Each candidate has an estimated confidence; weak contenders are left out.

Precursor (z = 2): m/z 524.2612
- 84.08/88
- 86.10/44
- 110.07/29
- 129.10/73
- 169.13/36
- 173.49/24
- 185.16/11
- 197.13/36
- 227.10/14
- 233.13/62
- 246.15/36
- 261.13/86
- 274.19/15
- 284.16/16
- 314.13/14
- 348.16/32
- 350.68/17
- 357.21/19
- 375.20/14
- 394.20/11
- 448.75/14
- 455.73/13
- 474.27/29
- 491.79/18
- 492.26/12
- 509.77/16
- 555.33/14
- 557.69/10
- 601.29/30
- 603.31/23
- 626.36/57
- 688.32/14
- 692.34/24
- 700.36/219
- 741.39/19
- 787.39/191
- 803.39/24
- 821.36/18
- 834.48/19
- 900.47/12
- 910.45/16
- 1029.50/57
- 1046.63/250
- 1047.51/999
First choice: M(ox)LSPEAERV
Estimated confidence: firm, 99%
Modifications: oxidation on M1; Theoretical neutral mass: 1046.5066 Da; Cleavages seen: 6 of 8; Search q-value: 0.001; Protein: p53 and DNA damage-regulated protein 1 (PDRG1, Q9NUG6)
Annotated peaks:
* 274.19 = y2
* 474.27 = y4
* 603.31 = y5
* 700.36 = y6
* 350.68 = y6^2
* 787.39 = y7
* 394.20 = y7^2
* 900.47 = y8
* 261.13 = b2
* 348.16 = b3
* 197.13 = b2-CH4SO
* 284.16 = b3-CH4SO
* 233.13 = a2
* 1047.51 = p
* 314.13 = internal SPE
* 86.10 = imm(L/I)

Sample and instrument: Origin (species): Homo sapiens. Recorded for this sample: run type: fraction series; strain: SK-N-MC expressing HLA-A*02:01; material: cells; health: Ewing sarcoma; treatment: untreated; extract: HLA class I peptides (bb7.2 immunoprecipitation); fraction: 5. Digestion protocol: none (no protease). Data acquired on Orbitrap Fusion.